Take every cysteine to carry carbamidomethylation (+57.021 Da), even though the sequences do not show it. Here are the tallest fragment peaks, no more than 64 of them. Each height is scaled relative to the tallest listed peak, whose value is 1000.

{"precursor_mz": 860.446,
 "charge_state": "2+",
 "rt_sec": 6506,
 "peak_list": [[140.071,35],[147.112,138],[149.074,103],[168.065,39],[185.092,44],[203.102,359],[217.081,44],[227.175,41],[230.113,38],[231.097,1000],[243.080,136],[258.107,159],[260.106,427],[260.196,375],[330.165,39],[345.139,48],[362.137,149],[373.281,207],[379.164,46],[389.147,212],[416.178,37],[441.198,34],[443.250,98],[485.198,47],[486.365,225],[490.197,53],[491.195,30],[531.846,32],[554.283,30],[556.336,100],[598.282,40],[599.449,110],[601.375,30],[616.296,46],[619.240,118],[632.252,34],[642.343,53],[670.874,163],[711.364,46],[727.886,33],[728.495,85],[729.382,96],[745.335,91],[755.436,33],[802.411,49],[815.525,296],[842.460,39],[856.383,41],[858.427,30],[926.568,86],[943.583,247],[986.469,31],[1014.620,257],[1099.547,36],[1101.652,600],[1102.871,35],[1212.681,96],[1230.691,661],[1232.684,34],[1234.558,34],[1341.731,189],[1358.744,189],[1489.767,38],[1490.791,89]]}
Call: TEMQESAQSEILILK
Confidence: 0.99
Modifications: none; Formula: C73H126N18O27S; Source protein: Uncharacterized protein (B9G79_14770, A0A1Z3NBB9); Precursor neutral mass: 1718.877 Da
Explained peaks: y1 = 147.112 | a2 = 203.102 | ES internal = 217.081 | IL internal = 227.175 | QE-CO internal = 230.113 | b2 = 231.097 | QE internal = 258.107 | MQ internal = 260.106 | y2 = 260.196 | SEI internal = 330.165 | QES internal = 345.139 | b3 = 362.137 | y3 = 373.281 | EMQ internal = 389.147 | QESA internal = 416.178 | SEIL internal = 443.250 | y4 = 486.365 | b4 = 490.197 | y5 = 599.449 | b5 = 619.240 | y12-H2O++ = 670.874 | y6 = 728.495 | y7 = 815.525 | y8 = 943.583 | y9 = 1014.620 | y10 = 1101.652 | y11-H2O = 1212.681 | y11 = 1230.691 | y12-NH3 = 1341.731 | y12 = 1358.744

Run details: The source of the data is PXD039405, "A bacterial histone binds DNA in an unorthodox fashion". Recorded for this sample: organism: Bdellovibrio bacteriovorus; material: cells; extract: whole cell extract; method: Q Exactive, HCD, 120 min gradient. Digested with trypsin. Frag. method: HCD.